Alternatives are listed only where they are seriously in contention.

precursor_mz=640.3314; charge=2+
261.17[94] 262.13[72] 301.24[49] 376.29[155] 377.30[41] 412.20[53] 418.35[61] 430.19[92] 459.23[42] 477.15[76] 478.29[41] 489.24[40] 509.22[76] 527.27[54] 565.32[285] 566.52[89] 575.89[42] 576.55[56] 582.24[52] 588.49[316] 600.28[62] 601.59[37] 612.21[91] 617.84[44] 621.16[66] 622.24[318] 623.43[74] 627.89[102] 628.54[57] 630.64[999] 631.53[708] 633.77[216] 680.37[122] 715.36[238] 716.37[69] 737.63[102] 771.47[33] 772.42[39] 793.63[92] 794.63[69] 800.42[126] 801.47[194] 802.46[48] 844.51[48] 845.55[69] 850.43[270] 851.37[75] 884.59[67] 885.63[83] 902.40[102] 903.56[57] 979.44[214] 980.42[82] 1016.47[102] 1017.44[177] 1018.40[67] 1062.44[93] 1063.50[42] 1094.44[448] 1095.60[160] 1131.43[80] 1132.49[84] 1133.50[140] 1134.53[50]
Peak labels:
418.35 y4
565.32 y5
680.37 y6
850.43 y8
979.44 y9
1094.44 y10
301.24 b3
430.19 b4
600.28 b6
715.36 b7
1062.44 b10
1133.50 b11
412.20 b4-H2O
582.24 b6-H2O
459.23 a5
566.52 y5 isotope
716.37 b7 isotope
851.37 y8 isotope
980.42 y9 isotope
1063.50 b10 isotope
1095.60 y10 isotope
1134.53 b11 isotope
Peptide candidates:
#1 GKDEGLDFTVAK, near certain, 99%
Elemental formula: C56H90N14O20
Calculated mass: 1278.6456 Da
Cleavages seen: 8 of 11
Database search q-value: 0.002
Order not shown by the fragments: G1-K2, G5-L6, T9-V10

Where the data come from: Recorded for this sample: medium: YCFA medium. Proteins were proteolysed with trypsin. Note that fragmentation was by CID. Expect fragment mass errors of up to 0.5 m/z.